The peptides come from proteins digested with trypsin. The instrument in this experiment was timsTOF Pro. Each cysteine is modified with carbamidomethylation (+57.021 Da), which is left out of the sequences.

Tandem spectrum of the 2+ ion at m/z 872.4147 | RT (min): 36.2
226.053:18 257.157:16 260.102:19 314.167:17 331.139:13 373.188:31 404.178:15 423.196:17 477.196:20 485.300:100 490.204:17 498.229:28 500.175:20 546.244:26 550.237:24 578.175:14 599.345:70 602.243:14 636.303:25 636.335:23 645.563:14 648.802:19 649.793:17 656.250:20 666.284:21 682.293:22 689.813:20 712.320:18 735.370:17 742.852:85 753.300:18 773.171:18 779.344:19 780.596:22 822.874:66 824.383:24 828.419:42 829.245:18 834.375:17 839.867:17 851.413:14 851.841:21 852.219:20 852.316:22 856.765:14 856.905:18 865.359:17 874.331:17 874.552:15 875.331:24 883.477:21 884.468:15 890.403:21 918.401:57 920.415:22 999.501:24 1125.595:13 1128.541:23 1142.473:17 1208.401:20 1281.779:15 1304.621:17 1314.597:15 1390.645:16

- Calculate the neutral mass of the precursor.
  Evaluating 2 × (m/z − 1.00728) gives 1742.815 Da.

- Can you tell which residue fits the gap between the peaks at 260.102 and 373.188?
  It works out to 113.086, which fits leucine or isoleucine (L/I) (residue mass 113.084).

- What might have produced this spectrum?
  VCIGDAEDDGLNPIQK (fairly confident)

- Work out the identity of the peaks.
  257.157 = y2-H2O; 260.102 = b2; 331.139 = int CIG; 373.188 = b3; 485.300 = y4; 599.345 = y5; 648.802 = y12-H2O^2+; 742.852 = y14^2+; 822.874 = y15^2+; 884.468 = y8; 999.501 = y9; 1128.541 = y10; 1314.597 = y12